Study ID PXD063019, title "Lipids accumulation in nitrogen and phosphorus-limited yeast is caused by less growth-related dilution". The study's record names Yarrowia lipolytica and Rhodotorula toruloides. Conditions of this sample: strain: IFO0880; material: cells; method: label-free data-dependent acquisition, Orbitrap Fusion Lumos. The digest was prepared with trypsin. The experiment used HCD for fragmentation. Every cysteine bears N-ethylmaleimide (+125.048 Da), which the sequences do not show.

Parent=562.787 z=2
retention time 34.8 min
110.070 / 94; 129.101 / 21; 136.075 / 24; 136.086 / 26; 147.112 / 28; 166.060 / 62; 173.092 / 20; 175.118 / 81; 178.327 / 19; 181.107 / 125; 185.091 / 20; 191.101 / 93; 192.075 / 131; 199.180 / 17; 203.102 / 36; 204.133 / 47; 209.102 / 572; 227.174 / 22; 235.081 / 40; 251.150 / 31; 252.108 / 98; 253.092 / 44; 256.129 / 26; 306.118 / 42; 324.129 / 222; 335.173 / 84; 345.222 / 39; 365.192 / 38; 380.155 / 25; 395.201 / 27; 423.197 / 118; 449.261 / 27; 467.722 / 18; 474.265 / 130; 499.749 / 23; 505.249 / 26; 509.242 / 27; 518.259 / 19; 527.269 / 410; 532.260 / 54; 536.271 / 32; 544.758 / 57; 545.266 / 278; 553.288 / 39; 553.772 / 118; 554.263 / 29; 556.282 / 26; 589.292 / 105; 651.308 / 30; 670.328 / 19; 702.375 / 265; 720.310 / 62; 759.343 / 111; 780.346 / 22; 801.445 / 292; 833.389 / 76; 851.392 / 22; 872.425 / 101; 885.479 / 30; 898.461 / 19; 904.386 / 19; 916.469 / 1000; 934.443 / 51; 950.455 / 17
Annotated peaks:
- y1 +R, 175.118
- y3 +AV, 345.222
- y4 +E, 474.265
- y5 +D, 589.292
- y6 +L, 702.375
- y7 +V, 801.445
- y8 +D, 916.469
- y9++ +H, 527.269
- b2 +AH, 209.102
- b3 +D, 324.129
- b4 +V, 423.197
- b6 +LD, 651.308
- b7 +E, 780.346
- b8 +A, 851.392
- b9 +V, 950.455
- y8-H2O, 898.461
- y9-H2O++, 518.259
- b3-H2O, 306.118
- a2, 181.107
- a4, 395.201
- int. HD, 253.092
- imm(H), 110.070
Putative IDs:
1) AHDVLDEAVR (0.99)
Mods: none
Molecular formula: C47H77N15O17
Matched intensity: 63%
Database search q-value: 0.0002
Observed mass: 1123.559 Da
Order not fixed by the main ion series: none